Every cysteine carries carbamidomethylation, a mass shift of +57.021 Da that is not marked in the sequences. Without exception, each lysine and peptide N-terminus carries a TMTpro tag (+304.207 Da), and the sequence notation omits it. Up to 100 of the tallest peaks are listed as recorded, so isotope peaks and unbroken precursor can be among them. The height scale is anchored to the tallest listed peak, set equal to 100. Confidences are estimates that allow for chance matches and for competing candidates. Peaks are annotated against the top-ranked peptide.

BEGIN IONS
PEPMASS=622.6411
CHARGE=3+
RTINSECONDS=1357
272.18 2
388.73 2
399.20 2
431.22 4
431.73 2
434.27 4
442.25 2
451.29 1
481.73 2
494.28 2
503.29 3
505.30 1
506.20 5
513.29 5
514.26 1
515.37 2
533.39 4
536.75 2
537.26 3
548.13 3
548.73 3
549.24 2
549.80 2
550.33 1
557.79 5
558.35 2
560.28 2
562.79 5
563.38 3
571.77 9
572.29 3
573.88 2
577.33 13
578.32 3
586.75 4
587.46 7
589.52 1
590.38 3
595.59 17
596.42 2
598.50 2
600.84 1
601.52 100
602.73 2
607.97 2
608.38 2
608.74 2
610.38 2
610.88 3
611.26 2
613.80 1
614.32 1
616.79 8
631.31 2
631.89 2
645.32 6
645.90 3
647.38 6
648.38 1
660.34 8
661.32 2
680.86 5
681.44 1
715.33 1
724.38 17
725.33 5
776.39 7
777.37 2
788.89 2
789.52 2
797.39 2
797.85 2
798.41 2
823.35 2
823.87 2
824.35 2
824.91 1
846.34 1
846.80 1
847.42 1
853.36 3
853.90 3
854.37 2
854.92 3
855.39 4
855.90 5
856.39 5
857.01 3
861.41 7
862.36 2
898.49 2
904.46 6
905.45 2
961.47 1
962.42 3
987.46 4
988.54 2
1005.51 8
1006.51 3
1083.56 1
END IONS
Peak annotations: y7^2 = 431.22, b1 = 434.27, y8^2 = 481.73, b6^2 = 503.29, y4 = 506.20, b2 = 533.39, b7^2 = 571.77, y5 = 577.33, y5 isotope = 578.32, y10-H2O^2 = 601.52, y10^2 = 610.38, b8^2 = 645.32, b3 = 647.38, b3 isotope = 648.38, b9^2 = 680.86, y6 = 724.38, y6 isotope = 725.33, b4 = 776.39, b4 isotope = 777.37, b11^2 = 797.85, y7 = 861.41, y7 isotope = 862.36, b5 = 904.46, b5 isotope = 905.45, y8 = 962.42, b6 = 1005.51, b6 isotope = 1006.51
Ranked matches:
- EVNEQTHFASM[Oxidation]PR: very strong, 99%
Mods: oxidation on M11
Protein match: NF-kappa-B-repressing factor (NKRF, O15226)
Neutral mass: 1864.901 Da
Order taken from the database: S10-M11, P12-R13

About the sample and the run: Derived from Homo sapiens. Digestion protease: trypsin. MS/MS fragmentation: CID. Fragment m/z values are accurate only to about 0.5.